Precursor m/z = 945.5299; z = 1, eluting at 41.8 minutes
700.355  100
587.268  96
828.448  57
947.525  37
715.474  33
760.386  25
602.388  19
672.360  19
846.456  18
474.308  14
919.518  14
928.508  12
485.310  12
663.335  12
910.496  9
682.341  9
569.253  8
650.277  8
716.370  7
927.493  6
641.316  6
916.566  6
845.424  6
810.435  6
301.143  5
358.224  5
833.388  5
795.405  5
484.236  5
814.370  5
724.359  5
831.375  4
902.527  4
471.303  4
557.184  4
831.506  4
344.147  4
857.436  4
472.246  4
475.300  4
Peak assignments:
602.39 → y5
715.47 → y6 +I
344.15 → b3 +DDI
472.25 → b4 +K
587.27 → b5 +D
700.36 → b6 +L
828.45 → b7 +K
569.25 → b5-H2O
682.34 → b6-H2O
810.44 → b7-H2O
672.36 → a6
928.51 → precursor-NH3
485.31 → internal KDLK
Candidates, best first: {"DDIKDLKV": "near certain, 99%"}
Modified residues: none
Mass error: +5.0 ppm
Matched intensity: 62%
Cleavages seen: 6 of 7
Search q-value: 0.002
Species: Homo sapiens
Neutral mass: 944.523 Da
Residues the ladder does not order: none

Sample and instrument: The analysed material came from Homo sapiens. Sample details: material: pancreatic islets; clinical group: non-diabetic donor; treatment: none (untreated); extract: HLA class I-bound peptides (W6/32 immunoprecipitation). Take into account that no protease digestion was applied to these peptides. The instrument in this experiment was timsTOF SCP.